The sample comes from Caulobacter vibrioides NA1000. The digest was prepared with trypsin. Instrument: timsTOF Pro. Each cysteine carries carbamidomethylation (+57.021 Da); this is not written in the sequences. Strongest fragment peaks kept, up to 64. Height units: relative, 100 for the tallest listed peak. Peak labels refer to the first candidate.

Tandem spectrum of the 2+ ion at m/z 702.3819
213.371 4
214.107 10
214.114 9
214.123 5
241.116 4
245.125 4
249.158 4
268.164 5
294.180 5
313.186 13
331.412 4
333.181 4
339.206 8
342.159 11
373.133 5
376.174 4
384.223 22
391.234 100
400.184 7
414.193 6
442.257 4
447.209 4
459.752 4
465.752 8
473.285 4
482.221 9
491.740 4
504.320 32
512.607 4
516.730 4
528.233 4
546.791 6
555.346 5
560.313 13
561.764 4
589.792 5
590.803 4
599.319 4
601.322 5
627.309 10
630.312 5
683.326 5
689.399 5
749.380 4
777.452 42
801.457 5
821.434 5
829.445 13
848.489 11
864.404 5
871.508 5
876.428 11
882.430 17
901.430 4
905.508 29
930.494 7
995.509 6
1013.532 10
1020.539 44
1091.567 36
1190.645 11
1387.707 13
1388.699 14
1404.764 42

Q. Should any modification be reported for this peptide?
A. No, there is none to report.

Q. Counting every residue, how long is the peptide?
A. 14 amino acid residues.

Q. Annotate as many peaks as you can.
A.
mz,ion
294.180,y2 +FK
391.234,y3 +P
504.320,y4 +I
777.452,y7 +SSV
848.489,y8 +A
905.508,y9 +G
1020.539,y10 +D
1091.567,y11 +A
1190.645,y12 +V
214.114,b2 +VN
313.186,b3 +V
384.223,b4 +A
627.309,b7 +DGA
1013.532,b11
482.221,b5-NH3
882.430,b10-H2O
995.509,b11-H2O
599.319,a7
400.184,NVAD internal

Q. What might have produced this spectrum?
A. VNVADGASSVIPFK (99%)

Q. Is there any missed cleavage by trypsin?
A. No, none.

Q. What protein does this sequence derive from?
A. TolB protein (CCNA_00115, A0A0H3C2S9), residues 342 to 355.

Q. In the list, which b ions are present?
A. b2, b3, b4, b7 and b11.